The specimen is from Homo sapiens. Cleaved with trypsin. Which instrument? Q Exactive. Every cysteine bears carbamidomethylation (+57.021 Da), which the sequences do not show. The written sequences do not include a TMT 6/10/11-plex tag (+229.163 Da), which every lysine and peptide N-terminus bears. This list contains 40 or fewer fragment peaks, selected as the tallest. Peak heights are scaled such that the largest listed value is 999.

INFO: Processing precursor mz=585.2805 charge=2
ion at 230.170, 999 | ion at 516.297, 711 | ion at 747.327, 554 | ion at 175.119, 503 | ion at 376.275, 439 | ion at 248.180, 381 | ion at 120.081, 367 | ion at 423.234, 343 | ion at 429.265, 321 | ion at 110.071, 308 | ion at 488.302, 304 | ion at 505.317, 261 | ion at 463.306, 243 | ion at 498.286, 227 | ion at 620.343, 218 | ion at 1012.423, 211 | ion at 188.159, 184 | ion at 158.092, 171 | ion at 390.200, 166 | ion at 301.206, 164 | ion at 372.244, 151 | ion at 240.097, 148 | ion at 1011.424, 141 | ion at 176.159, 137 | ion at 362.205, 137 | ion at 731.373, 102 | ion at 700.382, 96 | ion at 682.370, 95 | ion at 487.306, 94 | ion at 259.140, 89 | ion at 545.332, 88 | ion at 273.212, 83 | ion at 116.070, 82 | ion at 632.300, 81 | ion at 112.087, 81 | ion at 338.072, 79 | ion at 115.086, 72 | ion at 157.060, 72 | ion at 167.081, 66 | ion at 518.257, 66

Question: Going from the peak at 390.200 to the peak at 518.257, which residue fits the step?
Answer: Taking the difference yields 128.057, in agreement with glutamine (Q), residue mass 128.059.

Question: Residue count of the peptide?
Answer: 8 residues.

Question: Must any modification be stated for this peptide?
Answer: Nope.

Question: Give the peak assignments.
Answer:
y1: 175.12
y3: 423.23
b1: 390.20
b2: 518.26
b4: 632.30
b5: 747.33
y1-17: 158.09
y2-17: 259.14
a1: 362.21
immonium R-17: 112.09
immonium F: 120.08
cleaved tag: 230.17

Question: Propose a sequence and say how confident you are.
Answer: CQGGDFTR, probability 99%